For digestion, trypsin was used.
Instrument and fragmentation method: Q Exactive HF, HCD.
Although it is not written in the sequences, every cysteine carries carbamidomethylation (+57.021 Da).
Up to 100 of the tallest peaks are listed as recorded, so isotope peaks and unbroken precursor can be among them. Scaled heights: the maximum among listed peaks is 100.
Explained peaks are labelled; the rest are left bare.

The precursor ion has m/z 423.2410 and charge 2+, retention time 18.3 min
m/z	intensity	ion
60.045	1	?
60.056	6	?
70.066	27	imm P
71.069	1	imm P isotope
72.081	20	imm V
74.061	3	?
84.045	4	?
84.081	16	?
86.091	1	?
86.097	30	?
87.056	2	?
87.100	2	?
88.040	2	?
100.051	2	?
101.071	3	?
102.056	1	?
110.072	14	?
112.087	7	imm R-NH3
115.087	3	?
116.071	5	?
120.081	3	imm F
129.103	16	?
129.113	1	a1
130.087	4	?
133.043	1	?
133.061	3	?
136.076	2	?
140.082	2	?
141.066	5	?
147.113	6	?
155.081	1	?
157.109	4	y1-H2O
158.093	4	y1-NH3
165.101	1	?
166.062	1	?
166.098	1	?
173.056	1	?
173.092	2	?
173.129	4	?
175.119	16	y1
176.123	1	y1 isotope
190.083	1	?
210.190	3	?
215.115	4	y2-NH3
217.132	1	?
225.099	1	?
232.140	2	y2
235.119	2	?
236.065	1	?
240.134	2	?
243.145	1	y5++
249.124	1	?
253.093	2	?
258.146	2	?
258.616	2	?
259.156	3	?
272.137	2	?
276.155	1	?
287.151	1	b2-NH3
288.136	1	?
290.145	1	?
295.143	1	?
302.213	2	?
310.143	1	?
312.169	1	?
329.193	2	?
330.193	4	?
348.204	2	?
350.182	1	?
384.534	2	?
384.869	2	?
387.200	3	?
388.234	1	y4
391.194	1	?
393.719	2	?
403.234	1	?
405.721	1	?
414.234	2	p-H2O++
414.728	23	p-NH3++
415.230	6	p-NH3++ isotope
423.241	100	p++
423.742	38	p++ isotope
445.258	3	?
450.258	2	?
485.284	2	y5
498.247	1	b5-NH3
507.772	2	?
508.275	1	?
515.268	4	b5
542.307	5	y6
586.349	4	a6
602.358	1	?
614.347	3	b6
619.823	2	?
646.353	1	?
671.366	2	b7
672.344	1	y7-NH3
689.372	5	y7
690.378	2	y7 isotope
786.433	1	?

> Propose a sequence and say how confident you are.
RFGPGVGR (0.99)

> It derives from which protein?
CD5 molecule like (CD5L, A0A452R9W8, Ursus americanus), residues 299 to 306 (shared; other genes: 1).

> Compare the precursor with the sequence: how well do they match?
Error in ppm: +0.8 (calculated m/z 423.2407).

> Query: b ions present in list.
b5, b6 and b7.

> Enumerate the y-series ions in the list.
y1, y2, y4, y5, y6 and y7.